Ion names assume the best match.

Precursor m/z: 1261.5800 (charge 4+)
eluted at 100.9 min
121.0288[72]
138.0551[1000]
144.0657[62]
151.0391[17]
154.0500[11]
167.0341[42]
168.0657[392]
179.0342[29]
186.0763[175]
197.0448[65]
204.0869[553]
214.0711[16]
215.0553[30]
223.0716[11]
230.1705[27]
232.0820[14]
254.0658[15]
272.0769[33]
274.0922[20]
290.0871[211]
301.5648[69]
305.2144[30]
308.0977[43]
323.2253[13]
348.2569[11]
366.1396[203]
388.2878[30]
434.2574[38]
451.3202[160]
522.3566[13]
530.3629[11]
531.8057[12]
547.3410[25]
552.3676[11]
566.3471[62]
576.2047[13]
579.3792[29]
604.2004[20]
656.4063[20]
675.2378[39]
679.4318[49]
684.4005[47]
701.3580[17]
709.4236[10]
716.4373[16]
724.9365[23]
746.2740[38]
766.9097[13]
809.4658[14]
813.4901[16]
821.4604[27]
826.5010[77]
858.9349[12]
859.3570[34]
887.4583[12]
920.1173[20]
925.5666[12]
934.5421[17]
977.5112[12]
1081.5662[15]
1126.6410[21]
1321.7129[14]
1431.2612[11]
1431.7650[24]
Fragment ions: none
Interpretation: no reliable match

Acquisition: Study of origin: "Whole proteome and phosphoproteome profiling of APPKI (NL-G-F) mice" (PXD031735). The biological source of the sample is Mus musculus. Sample conditions: material: brain. The protein sample was treated with trypsin for digestion. Acquisition: HCD on Q Exactive HF.